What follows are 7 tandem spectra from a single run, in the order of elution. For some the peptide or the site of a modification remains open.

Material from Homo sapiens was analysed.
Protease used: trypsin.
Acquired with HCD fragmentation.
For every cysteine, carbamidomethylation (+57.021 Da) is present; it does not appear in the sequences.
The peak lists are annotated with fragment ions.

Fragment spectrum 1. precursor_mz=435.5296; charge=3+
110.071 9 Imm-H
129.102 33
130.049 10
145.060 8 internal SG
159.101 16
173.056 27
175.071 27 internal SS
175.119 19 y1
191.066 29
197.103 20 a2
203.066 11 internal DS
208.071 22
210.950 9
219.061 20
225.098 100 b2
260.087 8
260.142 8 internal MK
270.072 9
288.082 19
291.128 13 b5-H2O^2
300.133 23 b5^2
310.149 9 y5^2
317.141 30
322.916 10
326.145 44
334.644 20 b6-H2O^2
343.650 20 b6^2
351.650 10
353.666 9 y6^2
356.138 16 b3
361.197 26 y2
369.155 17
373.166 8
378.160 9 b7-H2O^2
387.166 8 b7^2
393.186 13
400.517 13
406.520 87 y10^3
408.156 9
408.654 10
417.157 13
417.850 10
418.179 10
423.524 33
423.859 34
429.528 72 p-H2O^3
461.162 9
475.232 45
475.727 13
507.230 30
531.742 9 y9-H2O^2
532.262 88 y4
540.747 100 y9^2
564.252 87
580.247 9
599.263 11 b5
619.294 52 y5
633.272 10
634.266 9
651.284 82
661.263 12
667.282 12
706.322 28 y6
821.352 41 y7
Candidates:
1. SHMKDSSGNWR - 0.99
Intensity explained: 52% | Bonds covered: 9 of 10 | Protein: Protein N-terminal glutamine amidohydrolase (NTAQ1, Q96HA8) | Residues: 147-157 | Organism: Homo sapiens | Precursor neutral mass: 1303.567 Da

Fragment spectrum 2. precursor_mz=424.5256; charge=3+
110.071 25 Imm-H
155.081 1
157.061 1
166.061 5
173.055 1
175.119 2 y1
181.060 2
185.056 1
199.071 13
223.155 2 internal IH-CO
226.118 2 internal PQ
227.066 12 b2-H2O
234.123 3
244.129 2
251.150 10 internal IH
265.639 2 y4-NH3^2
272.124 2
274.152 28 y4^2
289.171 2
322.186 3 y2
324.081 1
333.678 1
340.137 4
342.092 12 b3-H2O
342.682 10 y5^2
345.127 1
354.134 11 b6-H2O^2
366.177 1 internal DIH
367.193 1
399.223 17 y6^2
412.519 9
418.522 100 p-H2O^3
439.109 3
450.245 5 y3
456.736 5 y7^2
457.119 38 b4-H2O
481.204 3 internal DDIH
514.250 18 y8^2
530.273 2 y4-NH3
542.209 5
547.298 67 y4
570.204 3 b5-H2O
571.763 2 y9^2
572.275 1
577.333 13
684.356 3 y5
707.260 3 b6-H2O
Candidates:
1. (ac)-SDDDIHPQFR - 0.99
Intensity explained: 84% | Bonds covered: 9 of 9 | Protein: Protein N-terminal glutamine amidohydrolase (NTAQ1, Q96HA8) | Residues: 118-127 | Organism: Homo sapiens | Precursor neutral mass: 1270.555 Da

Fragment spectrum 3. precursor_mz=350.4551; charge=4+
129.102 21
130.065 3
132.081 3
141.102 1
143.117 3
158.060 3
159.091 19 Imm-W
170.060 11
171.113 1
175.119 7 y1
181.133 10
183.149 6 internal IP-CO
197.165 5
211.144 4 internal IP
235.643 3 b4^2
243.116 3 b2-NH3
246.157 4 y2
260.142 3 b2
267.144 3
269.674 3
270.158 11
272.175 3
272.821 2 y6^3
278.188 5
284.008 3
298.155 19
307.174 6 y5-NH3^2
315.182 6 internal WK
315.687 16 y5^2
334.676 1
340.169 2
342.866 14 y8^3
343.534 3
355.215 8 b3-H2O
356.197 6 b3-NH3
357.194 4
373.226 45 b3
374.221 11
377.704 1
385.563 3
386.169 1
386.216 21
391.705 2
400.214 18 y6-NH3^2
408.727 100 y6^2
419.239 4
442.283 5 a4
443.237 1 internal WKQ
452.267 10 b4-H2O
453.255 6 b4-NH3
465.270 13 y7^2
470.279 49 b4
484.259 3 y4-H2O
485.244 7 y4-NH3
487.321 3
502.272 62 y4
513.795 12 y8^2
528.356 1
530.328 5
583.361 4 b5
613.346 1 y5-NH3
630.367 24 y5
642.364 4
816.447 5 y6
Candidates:
1. KMIPIWKQQAR - 0.99
Intensity explained: 73% | Bonds covered: 8 of 10 | Protein: Protein N-terminal glutamine amidohydrolase (NTAQ1, Q96HA8) | Residues: 60-70 | Organism: Homo sapiens | Precursor neutral mass: 1397.791 Da

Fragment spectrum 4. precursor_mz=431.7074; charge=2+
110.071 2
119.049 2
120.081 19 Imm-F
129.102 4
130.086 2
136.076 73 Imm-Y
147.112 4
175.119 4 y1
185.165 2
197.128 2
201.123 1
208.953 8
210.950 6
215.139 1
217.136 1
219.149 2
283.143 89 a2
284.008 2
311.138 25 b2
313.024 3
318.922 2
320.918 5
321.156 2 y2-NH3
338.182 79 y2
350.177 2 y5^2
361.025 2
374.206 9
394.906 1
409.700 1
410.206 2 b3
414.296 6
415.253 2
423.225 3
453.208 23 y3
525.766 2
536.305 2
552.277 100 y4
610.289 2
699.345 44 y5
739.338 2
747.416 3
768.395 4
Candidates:
1. YFVDYR - 0.98
Intensity explained: 84% | Bonds covered: 5 of 5 | Protein: Mitochondrial ribosome-associated GTPase 2 (MTG2, Q9H4K7) | Residues: 71-76 | Organism: Homo sapiens | Precursor neutral mass: 861.400 Da

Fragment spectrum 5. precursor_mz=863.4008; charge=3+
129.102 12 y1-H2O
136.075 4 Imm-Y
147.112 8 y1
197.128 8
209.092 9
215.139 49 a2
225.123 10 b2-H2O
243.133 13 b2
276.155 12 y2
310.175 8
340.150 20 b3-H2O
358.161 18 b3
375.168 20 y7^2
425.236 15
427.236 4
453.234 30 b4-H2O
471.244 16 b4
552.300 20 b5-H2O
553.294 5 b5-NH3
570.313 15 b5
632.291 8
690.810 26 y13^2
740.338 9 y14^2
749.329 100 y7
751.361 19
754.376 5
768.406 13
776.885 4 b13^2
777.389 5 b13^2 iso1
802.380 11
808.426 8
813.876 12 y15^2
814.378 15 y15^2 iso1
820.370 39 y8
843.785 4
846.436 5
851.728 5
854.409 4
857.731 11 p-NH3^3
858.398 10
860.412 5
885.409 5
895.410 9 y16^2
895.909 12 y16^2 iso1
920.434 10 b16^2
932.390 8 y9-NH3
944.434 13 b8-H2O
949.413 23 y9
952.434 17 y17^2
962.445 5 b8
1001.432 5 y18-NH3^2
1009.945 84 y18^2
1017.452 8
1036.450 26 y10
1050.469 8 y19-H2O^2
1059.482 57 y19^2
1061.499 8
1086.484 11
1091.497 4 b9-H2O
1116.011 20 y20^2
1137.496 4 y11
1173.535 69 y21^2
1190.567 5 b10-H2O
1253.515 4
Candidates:
1. Q(deam)IDLVDNYFVKDTSEAPSSSDEK - 0.99
Intensity explained: 83% | Bonds covered: 16 of 22 | Protein: E3 ubiquitin-protein ligase TRIM33 (TRIM33, Q9UPN9) | Residues: 190-212 | Organism: Homo sapiens | Precursor neutral mass: 2587.181 Da

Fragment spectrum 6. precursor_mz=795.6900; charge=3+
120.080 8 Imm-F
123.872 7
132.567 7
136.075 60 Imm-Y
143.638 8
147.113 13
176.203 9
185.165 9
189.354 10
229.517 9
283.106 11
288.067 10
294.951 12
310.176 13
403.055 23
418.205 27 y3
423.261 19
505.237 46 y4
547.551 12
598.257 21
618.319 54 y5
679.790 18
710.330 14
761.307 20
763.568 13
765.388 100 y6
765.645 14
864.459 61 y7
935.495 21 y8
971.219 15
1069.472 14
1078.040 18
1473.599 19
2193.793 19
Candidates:
1. NHDQYPLEECYAVFISNER as its M+1 isotope - 0.80
2. N(deam)HDQYPLEECYAVFISNER - 0.05
Protein: Protein N-terminal glutamine amidohydrolase (NTAQ1, Q96HA8) | Residues: 41-59 | Organism: Homo sapiens | Precursor neutral mass: 2384.048 Da (M+1 peak)

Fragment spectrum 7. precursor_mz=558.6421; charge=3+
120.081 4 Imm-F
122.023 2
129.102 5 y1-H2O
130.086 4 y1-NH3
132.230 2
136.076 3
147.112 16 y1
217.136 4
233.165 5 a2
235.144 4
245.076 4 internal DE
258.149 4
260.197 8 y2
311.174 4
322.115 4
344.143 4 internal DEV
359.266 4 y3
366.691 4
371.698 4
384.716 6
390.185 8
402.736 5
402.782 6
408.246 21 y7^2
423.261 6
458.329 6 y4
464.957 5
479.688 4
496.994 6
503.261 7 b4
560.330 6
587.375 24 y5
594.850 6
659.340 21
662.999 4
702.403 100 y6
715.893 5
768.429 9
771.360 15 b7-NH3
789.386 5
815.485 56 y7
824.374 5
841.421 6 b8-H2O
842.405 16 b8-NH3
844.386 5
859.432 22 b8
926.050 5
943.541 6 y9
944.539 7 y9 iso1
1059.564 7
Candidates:
1. IFQNLDGALDEVVLK - 0.60
2. IFQNLN(deam)GALDEVVLK - 0.30
Precursor neutral mass: 1672.904 Da